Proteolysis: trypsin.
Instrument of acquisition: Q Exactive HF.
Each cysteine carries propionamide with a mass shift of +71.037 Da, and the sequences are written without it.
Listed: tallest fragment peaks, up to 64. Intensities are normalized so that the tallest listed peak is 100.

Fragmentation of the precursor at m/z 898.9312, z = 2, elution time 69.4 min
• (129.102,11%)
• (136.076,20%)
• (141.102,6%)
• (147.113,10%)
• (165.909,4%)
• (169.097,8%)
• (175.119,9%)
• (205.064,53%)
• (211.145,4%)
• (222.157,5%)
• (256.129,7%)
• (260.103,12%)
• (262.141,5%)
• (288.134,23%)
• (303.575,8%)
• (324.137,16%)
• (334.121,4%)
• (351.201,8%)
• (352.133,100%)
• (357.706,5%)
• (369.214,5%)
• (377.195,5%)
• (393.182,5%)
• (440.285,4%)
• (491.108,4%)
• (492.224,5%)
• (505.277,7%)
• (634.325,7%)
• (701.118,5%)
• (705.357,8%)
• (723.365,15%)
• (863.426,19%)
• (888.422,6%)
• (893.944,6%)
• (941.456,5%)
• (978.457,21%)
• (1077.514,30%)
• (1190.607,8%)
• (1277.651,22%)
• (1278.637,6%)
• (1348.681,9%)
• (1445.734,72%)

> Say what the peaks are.
b(3) (352.133) | y(14) (1445.734) | b(2) (205.064) | y(10) (1077.514) | b(3)-CH4SO (288.134) | y(12) (1277.651) | y(9) (978.457) | y(8) (863.426) | a(3) (324.137) | y(14)++ (723.365) | y(1)-H2O (129.102) | y(1) (147.113) | y(13) (1348.681) | int PA (169.097) | y(6) (705.357) | y(11) (1190.607) | y(5) (634.325) | y(4) (505.277) | int PAS (256.129) | int PA-CO (141.102) | int PASI (369.214) | b(3)-H2O (334.121)

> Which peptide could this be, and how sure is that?
M[Oxidation]GFPASIVDSAAENMIK, almost certain, 99%

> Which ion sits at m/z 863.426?
m/z 863.426 is identified as y(8), representing the last 8 residues (SAAENMIK), charge 1+.

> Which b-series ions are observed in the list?
b2 and b3.

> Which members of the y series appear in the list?
y1, y4, y5, y6, y8, y9, y10, y11, y12, y13 and y14.

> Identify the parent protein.
Succinate--CoA ligase [ADP-forming] subunit beta, mitochondrial (SUCLA2, Q148D5), residues 226 to 242.